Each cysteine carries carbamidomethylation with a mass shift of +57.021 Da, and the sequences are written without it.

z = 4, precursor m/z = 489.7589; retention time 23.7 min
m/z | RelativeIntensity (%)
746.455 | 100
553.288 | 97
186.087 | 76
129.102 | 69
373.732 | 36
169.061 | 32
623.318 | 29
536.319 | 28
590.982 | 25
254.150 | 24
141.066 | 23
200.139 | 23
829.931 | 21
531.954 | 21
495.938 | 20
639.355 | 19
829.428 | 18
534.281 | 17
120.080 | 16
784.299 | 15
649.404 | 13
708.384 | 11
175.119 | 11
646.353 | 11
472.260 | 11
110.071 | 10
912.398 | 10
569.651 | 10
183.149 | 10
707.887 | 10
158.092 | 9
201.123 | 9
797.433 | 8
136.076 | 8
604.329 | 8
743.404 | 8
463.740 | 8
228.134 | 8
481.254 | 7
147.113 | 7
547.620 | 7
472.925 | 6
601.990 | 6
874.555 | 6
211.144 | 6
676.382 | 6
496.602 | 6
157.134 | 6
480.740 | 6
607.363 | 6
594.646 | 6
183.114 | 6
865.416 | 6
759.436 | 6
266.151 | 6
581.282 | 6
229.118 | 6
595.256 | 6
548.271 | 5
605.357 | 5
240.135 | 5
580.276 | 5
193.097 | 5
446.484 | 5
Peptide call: ANIGDAHAM[Oxidation]GQKPITFLR
Confidence: near certain, 99%
Modified residues: oxidation on M9
Chemical formula: C85H138N26O25S
Calculated mass: 1955.0047 Da
Precursor error: +0.9 ppm
Share of listed intensity explained: 63%
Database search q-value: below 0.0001
Measured neutral mass: 1955.006 Da
Explained peaks: 110.071: imm. H | 120.080: imm. F | 158.092: a2 | 169.061: b2-NH3 | 175.119: y1 | 183.149: internal-PI-CO | 186.087: b2 | 200.139: internal-NI-CO | 211.144: internal-PI | 228.134: internal-NI | 373.732: y6++ | 472.260: y12+++ | 495.938: y13+++ | 534.281: y14+++ | 536.319: y4 | 553.288: y15+++ | 590.982: y16+++ | 639.355: y11++ | 649.404: y5 | 707.887: y12++ | 708.384: y12++ isotope | 743.404: y13++ | 746.455: y6 | 797.433: y15-CH4SO++ | 829.428: y15++ | 829.931: y15++ isotope | 874.555: y7

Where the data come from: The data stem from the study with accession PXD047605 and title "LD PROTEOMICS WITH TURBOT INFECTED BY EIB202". The specimen is from Scophthalmus maximus. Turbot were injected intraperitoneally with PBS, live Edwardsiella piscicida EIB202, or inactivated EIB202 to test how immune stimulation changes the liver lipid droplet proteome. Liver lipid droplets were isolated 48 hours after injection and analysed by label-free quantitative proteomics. Conditions of this sample: material: liver lipid droplets; time: 48 hours post-injection; treatment: PBS injection (control). Protein cleavage by trypsin. Acquired on Q Exactive HF with HCD.